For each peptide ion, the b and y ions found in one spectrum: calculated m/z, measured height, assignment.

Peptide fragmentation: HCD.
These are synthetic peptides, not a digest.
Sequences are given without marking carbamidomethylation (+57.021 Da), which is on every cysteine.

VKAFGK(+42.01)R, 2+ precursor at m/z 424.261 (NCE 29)
'175.119','30' "y1"
'228.171','80' "b2"
'299.208','40' "b3"
'374.727','310' "y6^2+"
'402.246','80' "y3"
'549.314','230' "y4"
'620.352','999' "y5"
'748.446','60' "y6"

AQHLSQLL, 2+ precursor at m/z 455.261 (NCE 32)
'132.102','889' "y1"
'245.186','260' "y2"
'333.172','140' "b6^2+"
'337.162','999' "b3"
'450.246','709' "b4"
'537.278','390' "b5"
'665.337','989' "b6"
'778.421','260' "b7"

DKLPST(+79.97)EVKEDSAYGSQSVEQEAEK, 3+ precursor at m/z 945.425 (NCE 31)
'147.113','110' "y1"
'244.129','440' "b2"
'276.155','90' "y2"
'347.193','100' "y3"
'357.213','679' "b3"
'476.235','110' "y4"
'604.294','220' "y5"
'677.810','80' "y12^2+"
'713.328','70' "y13^2+"
'733.336','340' "y6"
'822.364','140' "b14^2+"
'832.405','200' "y7"
'919.437','410' "y8"
'950.423','100' "b8"
'992.461','140' "y18^2+"
'1047.495','170' "y9"
'1134.527','180' "y10"
'1191.549','999' "y11"
'1239.531','190' "y22^2+"
'1354.612','220' "y12"
'1512.681','90' "y14"

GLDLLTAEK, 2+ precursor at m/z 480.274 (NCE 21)
'147.113','30' "y1"
'171.113','370' "b2"
'276.155','20' "y2"
'286.140','270' "b3"
'347.193','60' "y3"
'395.221','30' "y7^2+"
'399.224','110' "b4"
'448.240','250' "y4"
'451.763','30' "y8^2+"
'512.308','60' "b5"
'561.324','340' "y5"
'613.356','20' "b6"
'674.408','230' "y6"
'789.435','999' "y7"
'813.435','10' "b8"

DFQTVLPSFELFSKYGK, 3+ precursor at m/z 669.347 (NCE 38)
'147.113','227' "y1"
'204.134','545' "y2"
'263.103','636' "b2"
'365.200','45' "y6^2+"
'367.198','908' "y3"
'391.161','227' "b3"
'492.209','182' "b4"
'495.293','409' "y4"
'559.798','45' "y9^2+"
'582.325','954' "y5"
'603.314','91' "y10^2+"
'651.840','863' "y11^2+"
'704.361','45' "b6"
'708.382','91' "y12^2+"
'729.393','999' "y6"
'842.477','636' "y7"
'971.520','409' "y8"
'1118.588','318' "y9"
'1205.620','363' "y10"
'1302.673','681' "y11"
'1415.757','45' "y12"

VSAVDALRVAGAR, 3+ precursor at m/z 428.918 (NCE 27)
'175.119','20' "y1"
'187.108','60' "b2"
'407.256','110' "y8^2+"
'464.770','130' "y9^2+"
'514.304','150' "y10^2+"
'549.823','579' "y11^2+"
'593.339','999' "y12^2+"

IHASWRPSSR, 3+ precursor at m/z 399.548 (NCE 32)
'175.119','160' "y1"
'223.622','20' "y4^2+"
'251.150','140' "b2"
'322.187','10' "b3"
'349.183','20' "y3"
'394.712','30' "y6^2+"
'438.228','240' "y7^2+"
'446.236','260' "y4"
'473.746','999' "y8^2+"
'542.276','240' "y9^2+"

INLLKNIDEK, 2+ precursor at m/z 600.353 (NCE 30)
'147.113','140' "y1"
'228.134','999' "b2"
'276.155','230' "y2"
'341.218','420' "b3"
'391.182','160' "y3"
'430.248','30' "y7^2+"
'454.302','30' "b4"
'486.790','140' "y8^2+"
'504.266','300' "y4"
'543.811','120' "y9^2+"
'696.440','50' "b6"
'746.404','629' "y6"
'859.488','879' "y7"
'972.572','759' "y8"
'1086.615','380' "y9"

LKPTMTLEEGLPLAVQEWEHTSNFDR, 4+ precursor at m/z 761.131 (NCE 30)
'175.119','122' "y1"
'242.186','92' "b2"
'438.702','20' "y7^2+"
'550.786','31' "b10^2+"
'571.327','20' "b5"
'596.263','20' "y9^2+"
'610.292','418' "y15^3+"
'638.289','71' "y5"
'660.784','51' "y10^2+"
'672.375','20' "b6"
'724.813','102' "y11^2+"
'739.337','143' "y6"
'774.347','224' "y12^2+"
'785.459','31' "b7"
'809.866','428' "y13^2+"
'866.408','173' "y14^2+"
'876.396','153' "y7"
'914.934','999' "y15^2+"
'999.987','20' "y17^2+"
'1005.438','102' "y8"
'1064.508','20' "y18^2+"
'1100.566','275' "b10"
'1191.518','122' "y9"
'1213.650','133' "b11"
'1320.560','71' "y10"
'1448.619','82' "y11"

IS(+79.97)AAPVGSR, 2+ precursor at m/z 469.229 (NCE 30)
'175.119','40' "y1"
'258.150','390' "y5^2+"
'281.090','70' "b2"
'293.669','40' "y6^2+"
'319.172','80' "y3"
'352.127','50' "b3"
'418.241','50' "y4"
'423.164','40' "b4"
'515.294','999' "y5"
'586.331','210' "y6"
'657.368','240' "y7"
'824.366','160' "y8"

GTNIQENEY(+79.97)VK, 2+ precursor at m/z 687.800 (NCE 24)
'147.113','470' "y1"
'159.076','50' "b2"
'246.181','270' "y2"
'273.119','759' "b3"
'386.203','699' "b4"
'489.211','130' "y3"
'514.262','100' "b5"
'551.744','120' "y8^2+"
'608.766','619' "y9^2+"
'618.253','240' "y4"
'643.305','90' "b6"
'732.296','599' "y5"
'861.339','999' "y6"
'989.398','819' "y7"
'1102.482','659' "y8"
'1216.525','110' "y9"
'1228.488','120' "b10"

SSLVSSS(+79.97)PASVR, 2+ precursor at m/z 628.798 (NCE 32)
'175.071','170' "b2"
'175.119','240' "y1"
'274.187','70' "y2"
'288.155','480' "b3"
'361.219','120' "y3"
'387.224','100' "b4"
'435.689','40' "y8^2+"
'529.309','999' "y5"
'541.766','30' "y10^2+"
'696.308','100' "y6"
'783.340','150' "y7"
'870.372','969' "y8"
'969.440','380' "y9"
'1082.524','40' "y10"

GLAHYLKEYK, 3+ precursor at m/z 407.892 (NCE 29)
'147.113','260' "y1"
'171.113','280' "b2"
'242.150','20' "b3"
'284.160','20' "y4^2+"
'310.176','420' "y2"
'379.209','50' "b4"
'422.234','40' "y6^2+"
'439.219','160' "y3"
'456.751','40' "b8^2+"
'490.764','679' "y7^2+"
'526.282','999' "y8^2+"
'542.272','60' "b5"
'567.314','170' "y4"
'582.824','20' "y9^2+"
'655.356','50' "b6"
'680.398','200' "y5"
'843.461','639' "y6"

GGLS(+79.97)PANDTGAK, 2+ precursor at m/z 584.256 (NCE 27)
'147.113','220' "y1"
'218.150','40' "y2"
'228.134','40' "b3"
'275.171','70' "y3"
'376.219','170' "y4"
'387.193','110' "y8^2+"
'395.133','120' "b4"
'491.246','110' "y5"
'555.745','90' "y11^2+"
'605.289','150' "y6"
'676.326','170' "y7"
'773.379','999' "y8"
'940.377','160' "y9"